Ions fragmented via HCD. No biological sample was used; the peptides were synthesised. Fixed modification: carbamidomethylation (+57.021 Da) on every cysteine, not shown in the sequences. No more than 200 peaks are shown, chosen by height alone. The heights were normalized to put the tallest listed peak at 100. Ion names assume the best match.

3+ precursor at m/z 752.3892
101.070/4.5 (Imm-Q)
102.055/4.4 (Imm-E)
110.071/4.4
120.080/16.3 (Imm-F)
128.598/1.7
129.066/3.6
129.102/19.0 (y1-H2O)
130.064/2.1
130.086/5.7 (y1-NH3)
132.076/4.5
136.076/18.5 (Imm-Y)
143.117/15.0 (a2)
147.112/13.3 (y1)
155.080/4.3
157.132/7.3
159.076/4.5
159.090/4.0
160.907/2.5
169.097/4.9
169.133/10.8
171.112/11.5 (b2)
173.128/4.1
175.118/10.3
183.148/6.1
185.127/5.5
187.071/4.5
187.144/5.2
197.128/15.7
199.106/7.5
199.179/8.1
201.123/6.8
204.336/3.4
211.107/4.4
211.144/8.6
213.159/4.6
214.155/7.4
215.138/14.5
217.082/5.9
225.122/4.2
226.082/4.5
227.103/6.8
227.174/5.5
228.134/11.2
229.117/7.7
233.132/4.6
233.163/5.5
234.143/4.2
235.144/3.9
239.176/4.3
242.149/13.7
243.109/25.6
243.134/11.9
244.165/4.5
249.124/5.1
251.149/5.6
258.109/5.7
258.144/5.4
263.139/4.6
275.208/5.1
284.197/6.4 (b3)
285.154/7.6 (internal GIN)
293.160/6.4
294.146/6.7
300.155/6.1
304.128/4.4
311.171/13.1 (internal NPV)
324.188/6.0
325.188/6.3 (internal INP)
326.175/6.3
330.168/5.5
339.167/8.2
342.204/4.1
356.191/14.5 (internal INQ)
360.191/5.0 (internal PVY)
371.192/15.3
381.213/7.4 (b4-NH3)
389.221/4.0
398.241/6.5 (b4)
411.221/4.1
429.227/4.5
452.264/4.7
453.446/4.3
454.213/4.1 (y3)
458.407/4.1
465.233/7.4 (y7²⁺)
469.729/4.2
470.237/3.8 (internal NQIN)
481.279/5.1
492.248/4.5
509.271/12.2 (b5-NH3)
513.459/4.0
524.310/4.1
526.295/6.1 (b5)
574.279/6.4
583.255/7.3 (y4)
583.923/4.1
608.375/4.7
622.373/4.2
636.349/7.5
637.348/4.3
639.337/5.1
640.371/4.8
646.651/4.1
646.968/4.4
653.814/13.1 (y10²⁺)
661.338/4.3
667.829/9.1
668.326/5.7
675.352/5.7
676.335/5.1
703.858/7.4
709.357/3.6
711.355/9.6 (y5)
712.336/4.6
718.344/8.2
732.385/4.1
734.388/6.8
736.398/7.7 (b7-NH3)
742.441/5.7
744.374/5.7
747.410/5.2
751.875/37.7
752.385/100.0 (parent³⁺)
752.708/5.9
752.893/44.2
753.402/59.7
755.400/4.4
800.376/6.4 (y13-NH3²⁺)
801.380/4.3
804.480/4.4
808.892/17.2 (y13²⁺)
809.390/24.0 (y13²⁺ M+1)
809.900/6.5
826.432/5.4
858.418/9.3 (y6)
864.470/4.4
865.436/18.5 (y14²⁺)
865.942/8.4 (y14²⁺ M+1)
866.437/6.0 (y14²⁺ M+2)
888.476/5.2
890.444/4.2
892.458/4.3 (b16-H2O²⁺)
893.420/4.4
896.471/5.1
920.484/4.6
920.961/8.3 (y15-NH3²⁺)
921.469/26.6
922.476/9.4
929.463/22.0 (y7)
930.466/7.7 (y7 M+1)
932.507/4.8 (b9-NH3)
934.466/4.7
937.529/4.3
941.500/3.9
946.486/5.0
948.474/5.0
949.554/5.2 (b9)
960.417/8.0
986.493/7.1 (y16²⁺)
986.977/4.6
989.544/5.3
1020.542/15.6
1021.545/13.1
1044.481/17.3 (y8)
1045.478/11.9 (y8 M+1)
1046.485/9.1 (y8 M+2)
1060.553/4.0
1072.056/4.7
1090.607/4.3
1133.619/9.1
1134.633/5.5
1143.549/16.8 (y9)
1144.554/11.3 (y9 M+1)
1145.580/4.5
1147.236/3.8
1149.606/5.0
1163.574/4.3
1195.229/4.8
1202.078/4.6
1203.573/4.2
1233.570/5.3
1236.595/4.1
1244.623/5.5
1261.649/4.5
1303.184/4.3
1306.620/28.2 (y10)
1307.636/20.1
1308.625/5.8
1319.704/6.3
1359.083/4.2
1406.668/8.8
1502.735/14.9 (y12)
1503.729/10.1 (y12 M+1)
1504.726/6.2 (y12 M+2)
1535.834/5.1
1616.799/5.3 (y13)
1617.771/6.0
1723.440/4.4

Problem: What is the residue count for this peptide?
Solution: Its length is 19 residues.

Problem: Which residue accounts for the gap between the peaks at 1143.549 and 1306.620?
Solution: The difference is 163.071, which corresponds to tyrosine (Y), residue mass 163.063.

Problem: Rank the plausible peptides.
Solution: LGINQINPVYVDAFKECFK
Match probability: 0.99
Next best: none found